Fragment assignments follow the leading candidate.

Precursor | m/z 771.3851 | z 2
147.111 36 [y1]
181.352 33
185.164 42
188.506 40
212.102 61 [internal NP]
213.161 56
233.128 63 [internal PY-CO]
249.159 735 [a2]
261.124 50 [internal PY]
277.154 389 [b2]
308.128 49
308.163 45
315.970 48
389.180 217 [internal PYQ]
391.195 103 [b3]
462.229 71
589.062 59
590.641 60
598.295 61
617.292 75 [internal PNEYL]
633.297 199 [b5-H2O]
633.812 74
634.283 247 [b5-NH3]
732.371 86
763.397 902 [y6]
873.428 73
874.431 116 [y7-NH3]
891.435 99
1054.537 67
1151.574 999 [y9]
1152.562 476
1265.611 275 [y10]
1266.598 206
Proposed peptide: YINPYQPNEYLK
Chance of being right: 85%
Formula: C73H104N16O21
Error: -0.4 ppm
Explained intensity: 73%
Source protein: Copine-7 (CPNE7, Q9UBL6)
Residues: 404-415
Organism: Homo sapiens
Neutral mass: 1540.756 Da
Termini: one end was not made by the enzyme

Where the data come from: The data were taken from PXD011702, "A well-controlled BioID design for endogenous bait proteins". Sample origin: Homo sapiens. Peptides were produced with trypsin as the protease. Measured on Q Exactive. Charge deconvolution was applied to those fragments whose charge was readable.